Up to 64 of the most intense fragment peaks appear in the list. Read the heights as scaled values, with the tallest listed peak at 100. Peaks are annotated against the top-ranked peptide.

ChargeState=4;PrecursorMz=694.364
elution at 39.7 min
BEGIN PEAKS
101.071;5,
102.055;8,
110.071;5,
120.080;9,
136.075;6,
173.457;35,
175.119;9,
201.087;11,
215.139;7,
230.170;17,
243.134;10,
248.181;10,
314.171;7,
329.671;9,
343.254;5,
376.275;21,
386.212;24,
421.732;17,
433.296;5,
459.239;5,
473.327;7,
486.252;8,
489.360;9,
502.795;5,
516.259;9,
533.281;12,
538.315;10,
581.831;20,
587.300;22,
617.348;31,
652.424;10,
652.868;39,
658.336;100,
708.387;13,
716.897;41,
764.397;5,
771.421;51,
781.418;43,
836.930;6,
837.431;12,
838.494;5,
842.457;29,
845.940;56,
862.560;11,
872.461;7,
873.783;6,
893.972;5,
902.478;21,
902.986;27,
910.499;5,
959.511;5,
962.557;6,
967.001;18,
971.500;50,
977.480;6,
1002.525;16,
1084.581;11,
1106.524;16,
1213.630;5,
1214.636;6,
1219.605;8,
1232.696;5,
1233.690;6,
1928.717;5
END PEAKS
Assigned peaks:
mz,ion
175.119,y1 +R
533.281,y4 +PNF
502.795,y6++ +NK(+229.16)
538.315,y7++ +A
581.831,y8++ +S
1233.690,y9 +A
617.348,y9++
652.868,y10++ +A
716.897,y11++ +Q
781.418,y12++ +E
845.940,y13++ +E
902.478,y14++ +L
967.001,y15++ +E
1002.525,y16++ +A
459.239,b2 +(+229.16)-ND
516.259,b3 +G
587.300,b4 +A
658.336,b5 +A
771.421,b6 +L
842.457,b7 +A
971.500,b8 +E
1084.581,b9 +L
1213.630,b10 +E
708.387,y11-NH3++
836.930,y13-H2O++
837.431,y13-NH3++
893.972,y14-NH3++
201.087,AE internal
215.139,EL-CO internal
243.134,EL internal
314.171,LAE internal
101.071,imm. Q
102.055,imm. E
120.080,imm. F
230.170,whole tag
902.986,y14++ 13C
1214.636,b10 13C
First choice: (+229.16)-NDGAALAELEEQAASANK(+229.16)PNFR (99%)
PTMs: a TMT 6/10/11-plex tag on the N-terminus and a TMT 6/10/11-plex tag on K18
Theoretical neutral mass: 2773.4401 Da
Matched intensity: 74%
Cleavages seen: 17 of 21
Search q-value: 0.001
Source protein: A-kinase anchor protein 4 (AKAP4, Q5JQC9)
Position in protein: 716-737
Peptide ends: one end was not made by the enzyme

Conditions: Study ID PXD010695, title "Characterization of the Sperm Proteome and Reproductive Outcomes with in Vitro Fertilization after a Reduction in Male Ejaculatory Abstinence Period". Derived from Homo sapiens. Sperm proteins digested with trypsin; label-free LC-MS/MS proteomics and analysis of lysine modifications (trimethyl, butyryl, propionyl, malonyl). Conditions of this sample: material: sperm from semen; clinical group: normal. The sample was digested using trypsin. Instrument: Orbitrap Fusion, HCD.